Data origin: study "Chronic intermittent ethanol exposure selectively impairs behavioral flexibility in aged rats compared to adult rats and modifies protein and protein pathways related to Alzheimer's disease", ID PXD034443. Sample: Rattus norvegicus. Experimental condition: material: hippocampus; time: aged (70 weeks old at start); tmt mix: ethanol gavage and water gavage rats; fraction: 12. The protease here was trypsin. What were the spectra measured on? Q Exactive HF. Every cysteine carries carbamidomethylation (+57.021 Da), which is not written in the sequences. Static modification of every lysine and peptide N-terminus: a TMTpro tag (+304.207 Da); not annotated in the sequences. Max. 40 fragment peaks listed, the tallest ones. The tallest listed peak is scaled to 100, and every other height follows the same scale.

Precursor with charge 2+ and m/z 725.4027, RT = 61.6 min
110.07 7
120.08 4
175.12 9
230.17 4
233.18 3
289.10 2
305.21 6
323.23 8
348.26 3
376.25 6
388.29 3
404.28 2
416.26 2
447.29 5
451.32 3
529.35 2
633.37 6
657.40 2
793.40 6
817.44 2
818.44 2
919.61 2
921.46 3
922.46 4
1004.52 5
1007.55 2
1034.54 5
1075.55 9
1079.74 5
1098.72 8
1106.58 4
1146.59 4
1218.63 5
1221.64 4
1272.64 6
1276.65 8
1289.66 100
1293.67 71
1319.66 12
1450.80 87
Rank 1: AAWCQLAVAR
Conf.: 90%
Elemental formula: C58[13C]7H105N17[15N]2O16S
Calculated mass: 1448.7883 Da
Explained intensity: 13%
Backbone bonds with an ion: 7 of 9
Neutral mass: 1448.791 Da
Specificity: one end was not made by the enzyme
Identified fragments: 175.12 is y1, 416.26 is y4, 529.35 is y5, 657.40 is y6, 817.44 is y7, 376.25 is b1, 447.29 is b2, 633.37 is b3, 793.40 is b4, 921.46 is b5, 1034.54 is b6, 348.26 is a1, 305.21 is tag ion